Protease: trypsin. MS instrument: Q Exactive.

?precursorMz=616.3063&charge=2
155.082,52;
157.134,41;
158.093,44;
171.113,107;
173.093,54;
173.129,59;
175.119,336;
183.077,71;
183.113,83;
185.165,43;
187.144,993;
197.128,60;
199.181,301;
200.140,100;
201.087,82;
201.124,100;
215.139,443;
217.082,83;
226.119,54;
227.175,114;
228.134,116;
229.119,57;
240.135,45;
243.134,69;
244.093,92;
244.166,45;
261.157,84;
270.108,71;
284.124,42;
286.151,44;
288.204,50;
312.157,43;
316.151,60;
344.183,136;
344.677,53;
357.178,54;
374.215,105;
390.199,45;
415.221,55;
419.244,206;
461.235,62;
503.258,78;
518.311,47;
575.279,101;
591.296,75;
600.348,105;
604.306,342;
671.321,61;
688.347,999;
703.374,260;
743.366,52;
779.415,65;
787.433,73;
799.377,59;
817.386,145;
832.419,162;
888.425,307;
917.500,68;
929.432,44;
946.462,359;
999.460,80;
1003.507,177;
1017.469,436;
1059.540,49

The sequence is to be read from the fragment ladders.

The uncharged mass of the precursor at m/z 616.3063 (2+) is 1230.598 Da.

y ladder, starting at 19.018 for water plus a proton, read from the C-terminus:
y1 175.119: +156.101 = R
y2 288.204: +113.085 = L/I
y3 419.244: +131.040 = M
y5 591.296: +172.052 = a gap that may be D + G (this step gives no order)
y6 688.347: +97.051 = P
y7 817.386: +129.039 = E
y8 888.425: +71.039 = A
y9 1017.469: +129.044 = E
What remains between the final y ion and the whole peptide (MH+)? 214.14 = a gap that may be L/I + T (this step gives no order)

From the N-terminus, the b series, with one proton (1.007) as its origin:
b2 215.139: +214.132 = a gap that may be L/I + T (this step gives no order)
b3 344.183: +129.044 = E
b4 415.221: +71.038 = A

That gives [214.132 Da]EAEP[172.052 Da]MLR; these steps do not settle the rest. L = Leu or Ile.

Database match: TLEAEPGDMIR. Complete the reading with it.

The gap of 214.132 is TL, calculated 214.132.
The gap of 172.052 is GD, calculated 172.048.
Whole peptide: calculated 1230.591 Da, measured 1230.598.

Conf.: secure
Ion assignments:
y6 688.347
a2 187.144
b2 215.139
y9 1017.469
y1 175.119
y8 888.425
y3 419.244
y7 817.386
b3 344.183
int EA 201.087
y9-H2O 999.460
y5 591.296
int EA-H2O 183.077
int PGD 270.108
int LE 243.134
y6-NH3 671.321
b2-H2O 197.128
y7-H2O 799.377
b4 415.221
int EA-CO 173.093
y6(2+) 344.677
int PG 155.082
y2 288.204
y1-NH3 158.093
int EPG 284.124